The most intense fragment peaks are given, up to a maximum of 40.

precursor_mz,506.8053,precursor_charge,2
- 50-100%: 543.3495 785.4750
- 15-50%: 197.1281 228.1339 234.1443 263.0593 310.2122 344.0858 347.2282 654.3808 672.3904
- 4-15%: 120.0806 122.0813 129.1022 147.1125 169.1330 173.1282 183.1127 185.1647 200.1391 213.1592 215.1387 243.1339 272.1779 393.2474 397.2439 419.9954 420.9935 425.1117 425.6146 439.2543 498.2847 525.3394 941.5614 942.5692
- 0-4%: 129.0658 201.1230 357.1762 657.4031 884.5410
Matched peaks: y1 at 147.1125, y2 at 234.1443, y3 at 347.2282, y5 at 543.3495, y5 2+ at 272.1779, y6 at 672.3904, y7 at 785.4750, y8 at 884.5410, y9 at 941.5614, b2 at 129.0658, b3 at 228.1339, y1-H2O at 129.1022, y5-H2O at 525.3394, y6-H2O at 654.3808, a3 at 200.1391, int PV-CO at 169.1330, int IS-CO at 173.1282, int IS-H2O at 183.1127, int VL-CO at 185.1647, int PV at 197.1281, int IS at 201.1230, int VL at 213.1592, int LE-CO at 215.1387, int LE at 243.1339, int PVI at 310.2122, int PVIS at 397.2439, int VLEP at 439.2543, y9 iso1 at 942.5692
Candidate: AGVLEPVISK
Chance of being right: 0.99
PTMs: none
Chemical formula: C46H81N11O14
Theoretical neutral mass: 1011.5964 Da
Share of listed intensity explained: 78%
Cleavages seen: 8 of 9
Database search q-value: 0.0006
Protein: TCP-1 chaperonin subunit alpha (SS50377_12985, V6M1G6)
Taxon: Spironucleus salmonicida
Stretches of unproven order: P6-V7

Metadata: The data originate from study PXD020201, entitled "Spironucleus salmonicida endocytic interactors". Sampled organism(s): Spironucleus salmonicida. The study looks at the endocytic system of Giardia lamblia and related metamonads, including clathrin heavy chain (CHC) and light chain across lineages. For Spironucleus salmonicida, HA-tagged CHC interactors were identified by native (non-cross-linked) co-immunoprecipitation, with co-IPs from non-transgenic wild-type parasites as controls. Sample details: extract: native anti-HA co-immunoprecipitation eluate. The protein sample was treated with trypsin for digestion. Acquisition was done on Orbitrap Fusion Lumos.